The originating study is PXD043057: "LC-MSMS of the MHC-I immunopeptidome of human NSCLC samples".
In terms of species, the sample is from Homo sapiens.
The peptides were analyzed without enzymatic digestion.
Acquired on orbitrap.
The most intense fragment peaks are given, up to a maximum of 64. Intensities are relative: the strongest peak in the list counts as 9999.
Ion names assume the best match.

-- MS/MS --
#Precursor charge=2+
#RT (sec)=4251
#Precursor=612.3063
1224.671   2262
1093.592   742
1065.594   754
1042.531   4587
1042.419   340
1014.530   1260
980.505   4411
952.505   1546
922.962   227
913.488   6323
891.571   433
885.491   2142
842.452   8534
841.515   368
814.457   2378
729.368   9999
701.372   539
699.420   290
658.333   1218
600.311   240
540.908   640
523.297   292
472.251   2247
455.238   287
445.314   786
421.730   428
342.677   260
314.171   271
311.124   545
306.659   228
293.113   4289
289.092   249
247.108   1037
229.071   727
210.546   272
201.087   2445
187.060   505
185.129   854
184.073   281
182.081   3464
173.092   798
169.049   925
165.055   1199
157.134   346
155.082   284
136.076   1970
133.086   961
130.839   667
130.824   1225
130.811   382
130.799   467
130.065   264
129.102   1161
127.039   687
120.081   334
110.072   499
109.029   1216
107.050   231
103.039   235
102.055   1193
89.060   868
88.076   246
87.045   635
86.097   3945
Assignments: [(182.08, "y1"), (311.12, "y2"), (472.25, "b4"), (658.33, "b5"), (729.37, "b6"), (842.45, "b7"), (421.73, "b7^2"), (913.49, "b8"), (1042.53, "b9"), (293.11, "y2-18"), (701.37, "a6"), (814.46, "a7"), (885.49, "a8"), (1014.53, "a9"), (157.13, "int(AL-28)"), (173.09, "int(AE-28)"), (185.13, "int(AL)"), (201.09, "int(AE)"), (314.17, "int(LAE)"), (86.10, "immonium L/I"), (102.06, "immonium E"), (136.08, "immonium Y")]
Peptide matches: {"RTVDWALAEY": "confident"}
Modified residues: none
Error: -0.2 ppm
Matched intensity: 67%
Bonds covered: 6 of 9
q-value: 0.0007
Observed mass: 1222.598 Da
Residues the ladder does not order: R1-D4